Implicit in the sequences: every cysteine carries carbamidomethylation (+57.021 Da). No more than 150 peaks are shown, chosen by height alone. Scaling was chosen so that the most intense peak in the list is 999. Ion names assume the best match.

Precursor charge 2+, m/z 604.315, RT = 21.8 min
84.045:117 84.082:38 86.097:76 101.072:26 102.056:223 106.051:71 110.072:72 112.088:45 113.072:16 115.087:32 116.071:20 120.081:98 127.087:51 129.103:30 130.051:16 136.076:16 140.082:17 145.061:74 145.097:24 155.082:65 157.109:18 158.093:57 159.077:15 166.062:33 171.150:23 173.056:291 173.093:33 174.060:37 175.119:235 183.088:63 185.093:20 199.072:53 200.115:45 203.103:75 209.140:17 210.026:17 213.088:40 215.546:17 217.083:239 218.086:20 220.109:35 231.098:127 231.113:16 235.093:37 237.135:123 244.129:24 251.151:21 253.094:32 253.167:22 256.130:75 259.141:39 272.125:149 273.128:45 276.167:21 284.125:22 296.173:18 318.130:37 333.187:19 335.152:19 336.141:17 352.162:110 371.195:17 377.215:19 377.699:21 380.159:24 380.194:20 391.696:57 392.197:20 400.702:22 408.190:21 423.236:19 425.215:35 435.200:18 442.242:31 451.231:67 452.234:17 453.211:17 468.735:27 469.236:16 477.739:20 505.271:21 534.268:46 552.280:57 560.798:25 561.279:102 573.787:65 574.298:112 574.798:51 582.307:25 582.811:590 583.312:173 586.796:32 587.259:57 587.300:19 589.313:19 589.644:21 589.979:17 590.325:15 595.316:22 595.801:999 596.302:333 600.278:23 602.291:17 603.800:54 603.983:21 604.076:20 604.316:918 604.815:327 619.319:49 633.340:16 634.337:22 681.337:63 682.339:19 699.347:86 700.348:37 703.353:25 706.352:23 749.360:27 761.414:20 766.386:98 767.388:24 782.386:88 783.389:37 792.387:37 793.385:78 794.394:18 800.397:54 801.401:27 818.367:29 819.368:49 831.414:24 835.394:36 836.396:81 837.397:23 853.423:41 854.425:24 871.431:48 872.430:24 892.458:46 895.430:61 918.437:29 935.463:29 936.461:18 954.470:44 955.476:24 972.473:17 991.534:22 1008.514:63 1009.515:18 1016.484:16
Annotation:
E-H2O immonium 84.05
L/I immonium 86.10
Q immonium 101.07
E immonium 102.06
R-NH3 immonium 112.09
F immonium 120.08
y1-H2O 157.11
y1-NH3 158.09
y1 175.12
b1 200.12
y2-NH3 259.14
y2 276.17
b2-NH3 296.17
y3 377.22
b3-NH3 425.22
b3 442.24
y4 505.27
b4 589.31
precursor-NH3(2+) 595.80
precursor-NH3(2+) iso1 596.30
y5-NH3 602.29
precursor(2+) 604.32
precursor(2+) iso1 604.82
y5 619.32
b5 703.35
y6-NH3 749.36
y6 766.39
y6 iso1 767.39
b6 831.41
y7 895.43
y8 1008.51
y8 iso1 1009.52
b8-NH3 1016.48
Match: (carb)-RLEFNQTTR
Posterior probability: 90%
Modifications: carbamylation on the N-terminus | Calculated mass: 1206.6105 Da | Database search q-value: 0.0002 | Source protein: DEAD-box ATP-dependent RNA helicase RhpA (deaD, A0A0S4KNF9) | Observed mass: 1206.615 Da | Order not fixed by the main ion series: none

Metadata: Biological source: Candidatus Nitrospira inopinata. Digestion: trypsin. Mass spectrometer Q Exactive HF, fragmentation HCD.